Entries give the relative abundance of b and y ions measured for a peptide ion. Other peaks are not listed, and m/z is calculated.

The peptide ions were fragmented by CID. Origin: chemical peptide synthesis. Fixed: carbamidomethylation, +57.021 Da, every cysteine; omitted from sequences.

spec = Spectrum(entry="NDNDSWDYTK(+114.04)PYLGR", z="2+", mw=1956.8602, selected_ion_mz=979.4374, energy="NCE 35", mz=np.array([345.224,459.147,508.288,546.179,605.341,706.852,732.258,750.367,807.881,847.285,864.902,922.416,948.526,1010.349,1111.589,1226.616,1353.534,1412.696,1499.728,1613.650,1614.755,1726.734]), intensity=np.array([2,3,2,2,100,1,3,3,2,27,7,11,20,4,23,21,33,7,7,1,2,6]), ion=["y3","b4","y4","b5","y5","y10²⁺","b6","y11²⁺","y12²⁺","b7","y13²⁺","y14²⁺","y7","b8","y8","y9","b10","y10","y11","b12","y12","b13"])

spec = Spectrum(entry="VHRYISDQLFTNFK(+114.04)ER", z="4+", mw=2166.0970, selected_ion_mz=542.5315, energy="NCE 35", mz=np.array([175.119,182.771,186.105,197.121,237.135,252.810,269.808,273.653,278.653,303.491,304.162,333.838,335.195,347.188,352.514,371.533,378.711,390.208,393.236,404.209,420.556,432.895,436.225,454.733,471.237,492.253,500.254,528.267,546.299,556.299,556.796,584.809,592.297,621.988,630.330,644.331,648.838,665.002,669.383,680.854,690.017,693.368,706.352,737.875,749.868,756.415,806.410,807.411,811.410,871.442,887.942,908.458,999.501,1055.527,1112.585]), intensity=np.array([16,5,2,2,7,2,1,9,4,3,42,2,17,25,2,2,12,5,3,17,7,6,54,56,14,9,52,66,8,7,100,19,2,19,83,19,8,7,11,20,18,48,9,68,14,18,2,25,33,33,1,18,3,4,3]), ion=["y1","y3³⁺","b4³⁺","b3²⁺","b2","b6³⁺","y5³⁺","y3²⁺","b4²⁺","y6³⁺","y2","b8³⁺","b5²⁺","y4²⁺","y7³⁺","b9³⁺","b6²⁺","y8³⁺","b3","y5²⁺","b10³⁺","y9³⁺","b7²⁺","y6²⁺","y10³⁺","b12³⁺","b8²⁺","y7²⁺","y3","b4","b9²⁺","y8²⁺","y13³⁺","b14³⁺","b10²⁺","y14³⁺","y9²⁺","b15³⁺","b5","b11²⁺","y15³⁺","y4","y10²⁺","b12²⁺","y11²⁺","b6","y12²⁺","y5","b13²⁺","b7","y13²⁺","y6","b8","y7","b9"])

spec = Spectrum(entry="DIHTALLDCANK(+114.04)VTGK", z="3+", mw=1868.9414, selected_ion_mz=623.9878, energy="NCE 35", mz=np.array([204.134,229.118,305.182,323.698,326.177,366.177,380.719,382.719,404.250,416.238,440.232,467.225,496.253,520.247,538.262,553.767,555.766,610.309,612.788,646.388,651.346,666.851,702.369,733.856,752.893,760.431,764.430,783.391,821.422,831.468,833.914,862.425,879.457,991.499,1039.488,1106.526,1110.525,1224.568]), intensity=np.array([26,9,70,4,2,33,17,7,61,15,22,20,100,30,28,35,11,30,37,39,72,26,26,37,100,96,54,28,74,46,26,20,61,17,13,11,11,7]), ion=["y2","b2","y3","y5²⁺","b6²⁺","b3","y6²⁺","b7²⁺","y4","y7²⁺","b8²⁺","b4","y8²⁺","b9²⁺","b5","y9²⁺","b10²⁺","y10²⁺","b11²⁺","y5","b6","y11²⁺","y12²⁺","b12²⁺","y13²⁺","y6","b7","b13²⁺","y14²⁺","y7","b14²⁺","b15²⁺","b8","y8","b9","y9","b10","b11"])